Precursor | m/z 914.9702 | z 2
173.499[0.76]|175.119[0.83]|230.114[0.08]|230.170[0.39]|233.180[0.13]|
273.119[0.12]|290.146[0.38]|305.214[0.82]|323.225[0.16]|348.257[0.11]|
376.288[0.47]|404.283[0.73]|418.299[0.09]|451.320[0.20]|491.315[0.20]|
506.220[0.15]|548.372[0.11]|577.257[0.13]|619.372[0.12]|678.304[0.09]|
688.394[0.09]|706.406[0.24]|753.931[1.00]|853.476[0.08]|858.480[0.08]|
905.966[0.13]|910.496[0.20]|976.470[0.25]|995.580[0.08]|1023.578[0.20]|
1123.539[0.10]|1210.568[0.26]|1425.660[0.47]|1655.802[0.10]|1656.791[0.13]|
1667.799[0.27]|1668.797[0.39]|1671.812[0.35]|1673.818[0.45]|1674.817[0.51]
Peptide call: [TMTpro]-VSQSFGLQTASEDR
ID confidence: high, 99%
Modified residues: a TMTpro tag on the N-terminus
Elemental formula: C71[13C]7H126N20[15N]2O28
Precursor error: -1.6 ppm
Matched intensity: 54%
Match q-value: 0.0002
Observed mass: 1827.926 Da
Stretches of unproven order: S11-E12
Matched peaks: 175.119 y1, 305.214 whole tag, 404.283 b1, 376.288 a1, 1425.660 y13, 290.146 y2, 1210.568 y11, 976.470 y9, 706.406 b4, 910.496 b6, 1023.578 b7, 491.315 b2, 506.220 y4, 905.966 p-H2O++, 577.257 y5, 619.372 b3, 273.119 y2-NH3, 1123.539 y10, 678.304 y6, 688.394 b4-H2O, 995.580 a7, 230.114 int(QT), 853.476 b5

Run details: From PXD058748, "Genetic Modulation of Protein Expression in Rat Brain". Species of origin: Rattus norvegicus. Digestion was done with trypsin. Mass spectrometer: Orbitrap Fusion. Fragmentation method: HCD.